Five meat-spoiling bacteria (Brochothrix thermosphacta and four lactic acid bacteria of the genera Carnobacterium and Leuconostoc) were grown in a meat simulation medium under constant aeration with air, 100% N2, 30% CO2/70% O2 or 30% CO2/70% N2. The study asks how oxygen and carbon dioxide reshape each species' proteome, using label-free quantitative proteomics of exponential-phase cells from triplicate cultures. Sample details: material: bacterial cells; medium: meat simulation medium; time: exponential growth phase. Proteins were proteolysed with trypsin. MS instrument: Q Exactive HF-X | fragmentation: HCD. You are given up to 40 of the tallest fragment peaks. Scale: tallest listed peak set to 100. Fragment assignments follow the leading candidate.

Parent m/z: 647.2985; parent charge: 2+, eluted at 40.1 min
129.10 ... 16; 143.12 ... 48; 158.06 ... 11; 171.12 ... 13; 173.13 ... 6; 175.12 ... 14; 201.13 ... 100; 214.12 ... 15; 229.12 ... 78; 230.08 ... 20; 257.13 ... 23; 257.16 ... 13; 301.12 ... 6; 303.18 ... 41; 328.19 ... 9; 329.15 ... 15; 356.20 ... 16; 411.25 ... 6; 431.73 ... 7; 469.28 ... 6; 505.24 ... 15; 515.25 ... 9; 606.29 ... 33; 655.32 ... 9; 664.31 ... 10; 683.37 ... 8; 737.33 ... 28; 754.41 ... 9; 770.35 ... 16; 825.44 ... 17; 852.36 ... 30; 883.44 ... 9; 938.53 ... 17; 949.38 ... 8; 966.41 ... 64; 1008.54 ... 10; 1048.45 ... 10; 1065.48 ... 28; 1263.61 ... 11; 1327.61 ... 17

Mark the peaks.
y1 175.12 | a2 201.13 | int(VN) 214.12 | b2 229.12 | int(ND) 230.08 | y2 303.18 | b3 328.19 | int(VND) 329.15 | y4 505.24 | y5 606.29 | y6 737.33 | y7 852.36 | y8-NH3 949.38 | y8 966.41 | y9-NH3 1048.45 | y9 1065.48

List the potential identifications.
DIVNDMTSDQR (99%)

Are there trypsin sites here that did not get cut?
None were missed.

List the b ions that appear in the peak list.
b2 and b3.